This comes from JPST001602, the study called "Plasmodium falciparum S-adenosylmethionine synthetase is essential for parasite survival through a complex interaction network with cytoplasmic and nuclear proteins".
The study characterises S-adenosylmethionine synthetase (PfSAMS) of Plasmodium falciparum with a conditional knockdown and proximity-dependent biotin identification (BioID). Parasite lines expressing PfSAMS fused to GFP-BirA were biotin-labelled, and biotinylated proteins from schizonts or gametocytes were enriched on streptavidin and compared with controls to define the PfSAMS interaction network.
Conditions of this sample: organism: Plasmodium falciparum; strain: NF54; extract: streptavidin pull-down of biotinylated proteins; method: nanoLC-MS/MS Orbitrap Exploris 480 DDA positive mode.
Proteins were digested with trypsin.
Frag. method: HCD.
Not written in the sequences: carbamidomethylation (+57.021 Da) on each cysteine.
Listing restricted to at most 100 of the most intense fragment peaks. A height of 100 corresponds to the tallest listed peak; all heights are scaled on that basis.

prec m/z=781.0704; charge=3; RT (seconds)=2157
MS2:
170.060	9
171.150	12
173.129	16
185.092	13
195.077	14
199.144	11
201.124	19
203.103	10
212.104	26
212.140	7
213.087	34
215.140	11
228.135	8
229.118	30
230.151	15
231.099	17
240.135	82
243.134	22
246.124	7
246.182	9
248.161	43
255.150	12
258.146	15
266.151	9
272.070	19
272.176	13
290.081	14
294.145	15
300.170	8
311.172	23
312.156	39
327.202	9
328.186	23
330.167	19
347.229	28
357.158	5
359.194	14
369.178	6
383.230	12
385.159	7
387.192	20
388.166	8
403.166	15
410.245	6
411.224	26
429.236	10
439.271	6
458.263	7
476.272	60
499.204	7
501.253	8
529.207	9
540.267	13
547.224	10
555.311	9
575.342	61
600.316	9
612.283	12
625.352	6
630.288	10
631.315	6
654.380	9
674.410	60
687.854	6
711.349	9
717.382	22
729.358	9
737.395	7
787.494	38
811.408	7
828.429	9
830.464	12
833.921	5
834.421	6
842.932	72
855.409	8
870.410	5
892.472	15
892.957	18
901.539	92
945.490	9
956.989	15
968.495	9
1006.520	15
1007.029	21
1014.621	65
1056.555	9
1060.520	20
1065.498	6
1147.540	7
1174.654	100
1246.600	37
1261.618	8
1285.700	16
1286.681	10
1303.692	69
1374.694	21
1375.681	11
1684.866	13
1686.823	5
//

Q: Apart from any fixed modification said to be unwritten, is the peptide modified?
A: Negative.

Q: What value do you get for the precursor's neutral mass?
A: The expression (m/z − 1.00728) × 3 evaluates to 2340.189 Da.

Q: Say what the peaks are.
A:
| m/z | ion |
|---|---|
| 246.182 | y2 +VK |
| 717.382 | y7 |
| 359.194 | y7²⁺ |
| 830.464 | y8 +I |
| 945.490 | y9 +D |
| 1060.520 | y10 +D |
| 1246.600 | y11 +W |
| 1374.694 | y12 +K |
| 687.854 | y12²⁺ |
| 737.395 | y13²⁺ +V |
| 1684.866 | y15 +PN |
| 842.932 | y15²⁺ |
| 892.472 | y16²⁺ +V |
| 956.989 | y17²⁺ +E |
| 1006.520 | y18²⁺ +V |
| 231.099 | b2 +ET |
| 330.167 | b3 +V |
| 429.236 | b4 +V |
| 833.921 | y15-H2O²⁺ |
| 834.421 | y15-NH3²⁺ |
| 213.087 | b2-H2O |
| 312.156 | b3-H2O |
| 411.224 | b4-H2O |
| 540.267 | b5-H2O |
| 203.103 | a2 |
| 228.135 | int. IGG |
| 311.172 | int. VPN |
| 328.186 | int. VVE |
| 439.271 | int. PNVK |
| 625.352 | int. PNVKW |
| 1007.029 | y18²⁺+i |

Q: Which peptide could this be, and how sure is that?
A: ETVVEVPNVKWDDIGGLDEVK - high, 99%

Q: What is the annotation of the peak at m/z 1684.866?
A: The signal at m/z 1684.866 corresponds to y15, namely the last 15 residues (PNVKWDDIGGLDEVK), charge 1+.

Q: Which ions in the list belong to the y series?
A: y2, y7, y8, y9, y10, y11, y12, y13, y15, y16, y17 and y18.